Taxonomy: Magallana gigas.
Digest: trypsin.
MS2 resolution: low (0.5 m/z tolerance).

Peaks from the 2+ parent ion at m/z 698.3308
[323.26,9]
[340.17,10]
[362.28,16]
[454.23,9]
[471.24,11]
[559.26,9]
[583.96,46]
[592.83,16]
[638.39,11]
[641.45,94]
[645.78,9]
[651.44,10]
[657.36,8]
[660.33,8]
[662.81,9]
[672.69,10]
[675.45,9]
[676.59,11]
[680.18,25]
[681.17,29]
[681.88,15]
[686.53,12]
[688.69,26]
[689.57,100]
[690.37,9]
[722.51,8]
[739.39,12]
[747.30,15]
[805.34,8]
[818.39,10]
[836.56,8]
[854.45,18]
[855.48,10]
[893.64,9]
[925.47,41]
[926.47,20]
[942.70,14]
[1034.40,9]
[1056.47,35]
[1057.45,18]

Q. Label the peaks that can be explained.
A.
362.28,y4
638.39,y6 +YI
739.39,y7 +T
854.45,y8 +D
925.47,y9 +A
1056.47,y10 +M
592.83,y11(2+) +Q
641.45,y12(2+) +P
340.17,b3 +NPQ
471.24,b4 +M
657.36,b6 +AD
1034.40,b9 +TYI
583.96,y11-H2O(2+)
454.23,b4-NH3
689.57,parent-H2O(2+)
855.48,y8 isotope
926.47,y9 isotope
1057.45,y10 isotope

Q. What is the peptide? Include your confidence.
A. NPQMADTYISAGK
Assignment confidence: near certain, 99%
Not ruled out: n/a

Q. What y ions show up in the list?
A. y4, y6, y7, y8, y9, y10, y11 and y12.